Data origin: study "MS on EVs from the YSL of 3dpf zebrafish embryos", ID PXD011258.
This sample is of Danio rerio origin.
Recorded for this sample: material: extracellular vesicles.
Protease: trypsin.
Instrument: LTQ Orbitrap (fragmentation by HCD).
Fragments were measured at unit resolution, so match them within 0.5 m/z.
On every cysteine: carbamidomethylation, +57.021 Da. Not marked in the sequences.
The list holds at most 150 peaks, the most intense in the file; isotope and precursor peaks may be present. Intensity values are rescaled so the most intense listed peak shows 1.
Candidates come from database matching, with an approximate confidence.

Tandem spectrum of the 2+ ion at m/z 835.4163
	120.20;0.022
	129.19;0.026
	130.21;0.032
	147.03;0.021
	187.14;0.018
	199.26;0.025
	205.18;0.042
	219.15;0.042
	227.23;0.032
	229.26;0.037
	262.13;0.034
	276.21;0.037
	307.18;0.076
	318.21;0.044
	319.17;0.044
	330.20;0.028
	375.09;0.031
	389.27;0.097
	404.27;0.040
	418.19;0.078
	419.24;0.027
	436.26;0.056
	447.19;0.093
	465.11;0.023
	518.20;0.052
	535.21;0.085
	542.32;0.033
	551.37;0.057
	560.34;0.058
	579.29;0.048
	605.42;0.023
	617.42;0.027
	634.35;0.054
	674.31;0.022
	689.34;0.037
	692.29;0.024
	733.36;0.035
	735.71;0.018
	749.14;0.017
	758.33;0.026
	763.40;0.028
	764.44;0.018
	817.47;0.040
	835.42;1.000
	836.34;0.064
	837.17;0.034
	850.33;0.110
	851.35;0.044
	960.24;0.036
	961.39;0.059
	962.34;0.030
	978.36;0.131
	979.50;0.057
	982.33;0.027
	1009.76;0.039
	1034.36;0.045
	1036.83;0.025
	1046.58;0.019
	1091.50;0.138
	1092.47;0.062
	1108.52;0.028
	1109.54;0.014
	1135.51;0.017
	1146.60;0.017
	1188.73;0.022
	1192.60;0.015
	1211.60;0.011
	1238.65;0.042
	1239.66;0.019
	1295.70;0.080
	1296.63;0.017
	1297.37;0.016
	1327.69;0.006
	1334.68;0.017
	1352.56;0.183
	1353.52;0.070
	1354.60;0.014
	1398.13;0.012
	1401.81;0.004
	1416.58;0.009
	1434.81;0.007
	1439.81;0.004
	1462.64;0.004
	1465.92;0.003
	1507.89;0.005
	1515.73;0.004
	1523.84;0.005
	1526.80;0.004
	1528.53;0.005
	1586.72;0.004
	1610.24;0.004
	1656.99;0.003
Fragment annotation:
y1 +K: 147.03
y2 +C: 307.18
y3 +E: 436.26
y4 +V: 535.21
y5 +V: 634.35
y6 +E: 763.40
y7 +S: 850.33
y8 +Q: 978.36
y9 +L: 1091.50
y10 +F: 1238.65
y11 +G: 1295.70
y12 +G: 1352.56
y13++ +I: 733.36
b2 +FG: 205.18
b3 +I: 318.21
b4 +G: 375.09
b6 +GF: 579.29
b7 +L: 692.29
b11: 1135.51
b14 +VEC: 1523.84
y1-H2O: 129.19
y3-H2O: 418.19
y4-NH3: 518.20
y8-NH3: 961.39
y12-H2O: 1334.68
b2-H2O: 187.14
b7-H2O: 674.31
a5: 404.27
y6 isotope: 764.44
y7 isotope: 851.35
y8-NH3 isotope: 962.34
y8 isotope: 979.50
y9 isotope: 1092.47
y10 isotope: 1239.66
y11 isotope: 1296.63
y12 isotope: 1353.52
Candidate peptides: {"FGIGGFLQSEVVECK": "secure"}
Modifications: only the fixed ones | Formula: C75H116N18O23S | Share of listed intensity explained: 44% | From protein: Titin isoform X1 (ttn.2, A0AC58GHF7) | Neutral mass: 1668.818 Da | Residues the ladder does not order: F1-G2